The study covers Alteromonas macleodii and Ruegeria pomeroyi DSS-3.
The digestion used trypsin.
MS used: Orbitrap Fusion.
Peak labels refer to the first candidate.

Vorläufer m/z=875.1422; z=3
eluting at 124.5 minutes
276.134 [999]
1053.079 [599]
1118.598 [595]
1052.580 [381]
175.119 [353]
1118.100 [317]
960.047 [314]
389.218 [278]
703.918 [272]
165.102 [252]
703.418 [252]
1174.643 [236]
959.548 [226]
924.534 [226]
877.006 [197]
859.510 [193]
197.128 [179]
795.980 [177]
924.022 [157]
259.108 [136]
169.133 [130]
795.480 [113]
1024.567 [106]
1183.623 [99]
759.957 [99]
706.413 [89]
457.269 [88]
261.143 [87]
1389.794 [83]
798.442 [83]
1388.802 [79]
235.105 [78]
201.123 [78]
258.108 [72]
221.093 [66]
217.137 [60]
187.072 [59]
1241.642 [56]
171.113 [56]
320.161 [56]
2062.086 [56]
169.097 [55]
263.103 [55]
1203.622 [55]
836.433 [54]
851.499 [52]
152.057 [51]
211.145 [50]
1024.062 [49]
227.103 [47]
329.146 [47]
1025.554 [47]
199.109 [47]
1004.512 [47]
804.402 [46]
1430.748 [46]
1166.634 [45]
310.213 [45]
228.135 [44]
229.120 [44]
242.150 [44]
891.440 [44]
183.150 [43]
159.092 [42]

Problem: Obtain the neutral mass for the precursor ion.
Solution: 2622.405 Da, i.e. (m/z − 1.00728) × 3.

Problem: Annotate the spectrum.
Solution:
ion	m/z
y1 +R	175.119
y8	798.442
y14^2	703.418
y15^2 +L	759.957
y16^2 +A	795.480
y17^2 +Q	859.510
y18^2 +E	924.022
y19^2 +A	959.548
y20^2 +E	1024.062
y21^2 +G	1052.580
y22^2 +M	1118.100
y23^2 +I	1174.643
b2 +FQ	276.134
b3 +I	389.218
y14-NH3	1388.802
b2-NH3	259.108
internal PA	169.097
internal GL	171.113
internal LP-CO	183.150
internal GE	187.072
internal ID-CO	201.123
internal LP	211.145
internal ID	229.120
internal QI	242.150
internal EQ	258.108
internal AEQ	329.146
y14^2 isotope	703.918
y16^2 isotope	795.980
y19^2 isotope	960.047
y20^2 isotope	1024.567
y21^2 isotope	1053.079
y22^2 isotope	1118.598

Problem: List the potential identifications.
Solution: FQIMGEAEQALPAGLLRPGAGLIDR
P(correct): 0.99